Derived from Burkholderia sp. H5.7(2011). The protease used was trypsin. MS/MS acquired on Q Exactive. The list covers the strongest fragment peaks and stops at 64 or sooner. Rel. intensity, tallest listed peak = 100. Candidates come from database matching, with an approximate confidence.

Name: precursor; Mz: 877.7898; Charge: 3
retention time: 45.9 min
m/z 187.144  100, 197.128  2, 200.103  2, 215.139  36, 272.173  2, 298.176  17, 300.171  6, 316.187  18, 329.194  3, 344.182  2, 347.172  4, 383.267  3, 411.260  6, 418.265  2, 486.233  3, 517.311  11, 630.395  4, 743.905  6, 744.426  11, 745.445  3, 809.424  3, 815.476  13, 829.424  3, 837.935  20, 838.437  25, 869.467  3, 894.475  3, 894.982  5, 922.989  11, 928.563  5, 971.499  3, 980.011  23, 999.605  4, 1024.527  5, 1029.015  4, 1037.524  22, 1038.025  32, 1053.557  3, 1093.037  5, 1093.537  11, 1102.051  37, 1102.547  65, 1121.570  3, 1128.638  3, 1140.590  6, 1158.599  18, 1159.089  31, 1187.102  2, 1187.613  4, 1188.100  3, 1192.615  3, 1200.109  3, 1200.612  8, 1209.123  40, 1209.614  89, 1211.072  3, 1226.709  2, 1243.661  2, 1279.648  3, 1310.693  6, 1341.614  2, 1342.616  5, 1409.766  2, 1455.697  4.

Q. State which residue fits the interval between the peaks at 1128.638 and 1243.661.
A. Difference 115.023, in line with aspartate (D) (residue mass 115.027).

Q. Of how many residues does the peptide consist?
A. A total of 25 residues.

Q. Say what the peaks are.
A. 517.311 is y5 | 630.395 is y6 | 815.476 is y8 | 928.563 is y9 | 999.605 is y10 | 1128.638 is y11 | 1243.661 is y12 | 743.905 is y14++ | 809.424 is y15++ | 837.935 is y16++ | 894.475 is y17++ | 922.989 is y18++ | 980.011 is y19++ | 1037.524 is y20++ | 1102.051 is y21++ | 215.139 is b2 | 316.187 is b3 | 829.424 is y16-NH3++ | 971.499 is y19-NH3++ | 1029.015 is y20-NH3++ | 1093.037 is y21-H2O++ | 1093.537 is y21-NH3++ | 1200.109 is y23-H2O++ | 197.128 is b2-H2O | 298.176 is b3-H2O | 411.260 is b4-H2O | 187.144 is a2 | 344.182 is internal-TIE | 838.437 is y16++ isotope | 894.982 is y17++ isotope | 1038.025 is y20++ isotope | 1102.547 is y21++ isotope | 1200.612 is y23-H2O++ isotope

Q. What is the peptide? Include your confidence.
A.
  TITIEDNGIGMSRDEAIANLGTIAR: 99%
Apparently also in the isolation window: QAFVGLSSQYGTVTLGK/2 at m/z 878.47, with 200.103 is b2 | 347.172 is b3 | 418.265 is y4 | 1053.557 is y10 | 1140.590 is y11 | 1310.693 is y13 | 1409.766 is y14